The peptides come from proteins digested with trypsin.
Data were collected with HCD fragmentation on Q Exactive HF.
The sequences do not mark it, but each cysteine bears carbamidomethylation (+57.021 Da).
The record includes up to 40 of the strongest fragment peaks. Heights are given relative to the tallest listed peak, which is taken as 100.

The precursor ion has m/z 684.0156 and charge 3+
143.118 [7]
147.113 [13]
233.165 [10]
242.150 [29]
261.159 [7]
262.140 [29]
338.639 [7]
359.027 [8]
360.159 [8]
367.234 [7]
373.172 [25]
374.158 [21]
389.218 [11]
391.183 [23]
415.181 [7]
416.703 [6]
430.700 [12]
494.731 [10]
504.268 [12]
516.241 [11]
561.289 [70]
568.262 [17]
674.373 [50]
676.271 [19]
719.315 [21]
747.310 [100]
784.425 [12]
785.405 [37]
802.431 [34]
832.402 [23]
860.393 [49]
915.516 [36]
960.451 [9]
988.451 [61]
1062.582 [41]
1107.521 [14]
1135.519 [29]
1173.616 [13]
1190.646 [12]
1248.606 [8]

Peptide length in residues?
Number of residues: 17.

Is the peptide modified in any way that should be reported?
Modifications to report: none.

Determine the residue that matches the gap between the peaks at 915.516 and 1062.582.
For a gap of 147.066, the match is phenylalanine (F), with residue mass 147.068.

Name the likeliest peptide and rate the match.
TREECALQFLQLGIEDK (prob. 99%)

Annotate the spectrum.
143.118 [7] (none)
147.113 [13] (y1)
233.165 [10] (int(FL-CO))
242.150 [29] (int(LQ))
261.159 [7] (int(FL))
262.140 [29] (y2)
338.639 [7] (b5++)
359.027 [8] (none)
360.159 [8] (none)
367.234 [7] (none)
373.172 [25] (y3-H2O)
374.158 [21] (b6++)
389.218 [11] (int(LQF))
391.183 [23] (y3)
415.181 [7] (int(GIED))
416.703 [6] (none)
430.700 [12] (b7++)
494.731 [10] (b8++)
504.268 [12] (y4)
516.241 [11] (b4)
561.289 [70] (y5)
568.262 [17] (b9++)
674.373 [50] (y6)
676.271 [19] (b5)
719.315 [21] (a6)
747.310 [100] (b6)
784.425 [12] (y7-H2O)
785.405 [37] (y7-NH3)
802.431 [34] (y7)
832.402 [23] (a7)
860.393 [49] (b7)
915.516 [36] (y8)
960.451 [9] (a8)
988.451 [61] (b8)
1062.582 [41] (y9)
1107.521 [14] (a9)
1135.519 [29] (b9)
1173.616 [13] (y10-NH3)
1190.646 [12] (y10)
1248.606 [8] (b10)

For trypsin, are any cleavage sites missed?
The peptide has 1, after R2.

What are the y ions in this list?
y1, y2, y3, y4, y5, y6, y7, y8, y9 and y10.

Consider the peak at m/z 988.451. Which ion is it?
Peak m/z 988.451 -> b8: the first 8 residues (TREECALQ), charge 1+.

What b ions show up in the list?
b4, b5, b6, b7, b8, b9 and b10.